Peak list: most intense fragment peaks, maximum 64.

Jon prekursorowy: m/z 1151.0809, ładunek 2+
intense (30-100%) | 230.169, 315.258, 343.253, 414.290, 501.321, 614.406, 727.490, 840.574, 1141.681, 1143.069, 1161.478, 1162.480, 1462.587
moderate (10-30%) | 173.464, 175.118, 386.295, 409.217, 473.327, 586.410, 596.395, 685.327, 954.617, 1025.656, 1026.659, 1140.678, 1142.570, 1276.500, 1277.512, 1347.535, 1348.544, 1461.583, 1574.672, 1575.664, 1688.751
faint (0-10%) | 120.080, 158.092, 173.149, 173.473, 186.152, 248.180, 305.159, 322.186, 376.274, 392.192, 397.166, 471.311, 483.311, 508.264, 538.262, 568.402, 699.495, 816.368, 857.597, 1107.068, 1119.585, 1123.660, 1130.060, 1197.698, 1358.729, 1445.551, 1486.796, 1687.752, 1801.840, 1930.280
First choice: (tmt)-LASLLLNADGC(cam)QMFESFR
Certainty: 99%
Molecular formula: C98[13C]4H162N25[15N]O30S2 | Mass error: -1.0 ppm | Explained intensity: 83% | Cleavages seen: 16 of 17 | Measured neutral mass: 2300.147 Da | Stretches of unproven order: C11-Q12
Peaks accounted for: 175.118 -> y1, 322.186 -> y2, 409.217 -> y3, 538.262 -> y4, 685.327 -> y5, 816.368 -> y6, 1161.478 -> y9, 1276.500 -> y10, 1347.535 -> y11, 1461.583 -> y12, 1574.672 -> y13, 1687.752 -> y14, 343.253 -> b1, 414.290 -> b2, 501.321 -> b3, 614.406 -> b4, 727.490 -> b5, 840.574 -> b6, 954.617 -> b7, 1025.656 -> b8, 1140.678 -> b9, 1197.698 -> b10, 158.092 -> y1-NH3, 305.159 -> y2-NH3, 392.192 -> y3-NH3, 483.311 -> b3-H2O, 596.395 -> b4-H2O, 1123.660 -> b9-NH3, 315.258 -> a1, 386.295 -> a2, 473.327 -> a3, 586.410 -> a4, 699.495 -> a5, 1142.570 -> prec-NH3²⁺, 120.080 -> imm F, 230.169 -> tag ion, 1026.659 -> b8 iso1, 1141.681 -> b9 iso1, 1143.069 -> prec-NH3²⁺ iso1, 1162.480 -> y9 iso1, 1348.544 -> y11 iso1

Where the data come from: Species sampled: Thermochaetoides thermophila. Recorded for this sample: strain: CGMCC 3.17990; material: mycelium; medium: CCM medium; time: 3 days growth; temperature: 30, 50 and 55 °C mixed in one TMT set; fraction: 3. enzyme=trypsin. The instrument in this experiment was Q Exactive Plus; ions were fragmented by HCD.